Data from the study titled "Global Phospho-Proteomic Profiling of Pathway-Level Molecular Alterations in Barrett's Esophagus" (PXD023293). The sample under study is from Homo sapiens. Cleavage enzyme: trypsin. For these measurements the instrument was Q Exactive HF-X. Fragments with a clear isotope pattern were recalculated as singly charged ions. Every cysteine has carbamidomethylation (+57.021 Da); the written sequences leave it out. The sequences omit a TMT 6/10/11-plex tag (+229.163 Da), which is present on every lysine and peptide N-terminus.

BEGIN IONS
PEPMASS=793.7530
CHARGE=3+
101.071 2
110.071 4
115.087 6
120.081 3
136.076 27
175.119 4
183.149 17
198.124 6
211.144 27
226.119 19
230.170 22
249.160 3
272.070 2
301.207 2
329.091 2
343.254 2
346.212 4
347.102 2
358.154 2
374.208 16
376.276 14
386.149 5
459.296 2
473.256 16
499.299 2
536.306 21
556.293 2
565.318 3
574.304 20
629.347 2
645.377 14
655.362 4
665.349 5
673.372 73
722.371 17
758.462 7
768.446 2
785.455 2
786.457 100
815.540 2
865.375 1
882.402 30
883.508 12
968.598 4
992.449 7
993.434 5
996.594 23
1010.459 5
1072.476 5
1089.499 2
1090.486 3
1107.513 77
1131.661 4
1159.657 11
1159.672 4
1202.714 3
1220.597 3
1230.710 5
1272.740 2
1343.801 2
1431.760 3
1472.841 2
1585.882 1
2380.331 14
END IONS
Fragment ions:
y1: 376.28
y2: 536.31
y3: 665.35
y4: 722.37
y5: 882.40
y6: 1010.46
y7: 1107.51
y8: 1220.60
b1: 301.21
b3: 473.26
b4: 574.30
b5: 673.37
b6: 786.46
b7: 883.51
b8: 996.59
b9: 1159.66
b10: 1272.74
y5-NH3: 865.38
y6-H2O: 992.45
y6-NH3: 993.43
y7-H2O: 1089.50
y7-NH3: 1090.49
b4-H2O: 556.29
b5-H2O: 655.36
b6-H2O: 768.45
a5: 645.38
a6: 758.46
a8: 968.60
a9: 1131.66
int. IP-CO: 183.15
int. PQ-CO: 198.12
int. IP: 211.14
int. PQ: 226.12
int. CGE-H2O: 329.09
int. CGE: 347.10
int. PLY: 374.21
int. PQC: 386.15
imm(Q): 101.07
imm(Y): 136.08
cleaved tag: 230.17
Interpretation: AGDTVIPLYIPQCGECK
Confidence: secure
Source protein: Alcohol dehydrogenase class-3 (ADH5, P11766); Protein's organism: Homo sapiens; Neutral mass: 2378.237 Da; Order not shown by the fragments: G2-D3